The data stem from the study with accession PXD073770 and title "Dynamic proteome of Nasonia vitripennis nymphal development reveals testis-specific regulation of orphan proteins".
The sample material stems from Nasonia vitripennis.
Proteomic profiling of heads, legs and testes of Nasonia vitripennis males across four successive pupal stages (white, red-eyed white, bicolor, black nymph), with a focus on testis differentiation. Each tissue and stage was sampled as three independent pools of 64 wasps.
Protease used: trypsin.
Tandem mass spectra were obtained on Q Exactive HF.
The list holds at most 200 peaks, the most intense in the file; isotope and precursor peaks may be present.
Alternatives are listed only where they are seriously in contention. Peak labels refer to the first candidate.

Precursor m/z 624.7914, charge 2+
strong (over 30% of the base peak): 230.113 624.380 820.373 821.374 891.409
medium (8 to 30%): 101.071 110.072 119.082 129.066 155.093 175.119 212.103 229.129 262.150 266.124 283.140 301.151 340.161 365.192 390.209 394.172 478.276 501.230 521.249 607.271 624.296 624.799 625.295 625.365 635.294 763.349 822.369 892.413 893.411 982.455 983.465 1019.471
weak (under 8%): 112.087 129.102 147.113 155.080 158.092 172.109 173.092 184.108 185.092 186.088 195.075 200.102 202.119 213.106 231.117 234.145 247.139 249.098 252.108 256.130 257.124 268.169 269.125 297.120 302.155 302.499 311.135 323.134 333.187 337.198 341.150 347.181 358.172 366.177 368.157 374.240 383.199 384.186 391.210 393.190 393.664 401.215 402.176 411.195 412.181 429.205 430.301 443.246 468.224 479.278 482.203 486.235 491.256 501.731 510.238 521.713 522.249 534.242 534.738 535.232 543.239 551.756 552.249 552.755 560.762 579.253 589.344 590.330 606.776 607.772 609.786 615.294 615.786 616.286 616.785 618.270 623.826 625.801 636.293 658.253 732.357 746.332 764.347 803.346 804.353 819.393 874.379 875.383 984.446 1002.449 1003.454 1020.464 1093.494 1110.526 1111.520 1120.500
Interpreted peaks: y1 +R (175.119); y2 +S (262.150); y3 +A (333.187); y4 +G (390.209); y5 +M (521.249); y6 +N (635.294); y7 +Q (763.349); y8 +G (820.373); y9 +A (891.409); y10 +Q (1019.471); y10++ (510.238); y11++ +T (560.762); b2 +GA (129.066); b3 +T (230.113); b4 +Q (358.172); b5 +A (429.205); b6 +G (486.235); y1-NH3 (158.092); y6-NH3 (618.270); y8-NH3 (803.346); y8-NH3++ (402.176); y9-NH3 (874.379); y10-NH3 (1002.449); y10-H2O++ (501.230); y11-H2O++ (551.756); y11-NH3++ (552.249); b3-H2O (212.103); b4-H2O (340.161); b5-H2O (411.195); b5-NH3 (412.181); b6-H2O (468.224); a2 (101.071); a3 (202.119); a5 (401.215); parent-H2O++ (615.786); internal AT-H2O (155.080); internal QA-CO (172.109); internal AT (173.092); internal GQ (186.088); internal QA (200.102); internal QAG (257.124); internal ATQ-H2O (283.140); internal ATQ (301.151); imm. R-NH3 (112.087); b3-H2O 13C (213.106); b3 13C (231.117); internal ATQ 13C (302.155); y4 13C (391.210); y10-H2O++ 13C (501.731); y5 13C (522.249); y11-NH3++ 13C (552.755); parent-H2O++ 13C (616.286); parent-H2O++ 13C2 (616.785); y6 13C (636.293); y7 13C (764.347); y8-NH3 13C (804.353); y8 13C (821.374); y8 13C2 (822.369); y9-NH3 13C (875.383); y9 13C (892.413); y9 13C2 (893.411); y10-NH3 13C (1003.454)
Interpretation: GATQAGQNMGASR
How sure: 0.99
PTMs: none
Calculated mass: 1247.5677 Da
Mass error: +0.5 ppm
Share of listed intensity explained: 61%
Measured neutral mass: 1247.568 Da
Order not shown by the fragments: G1-A2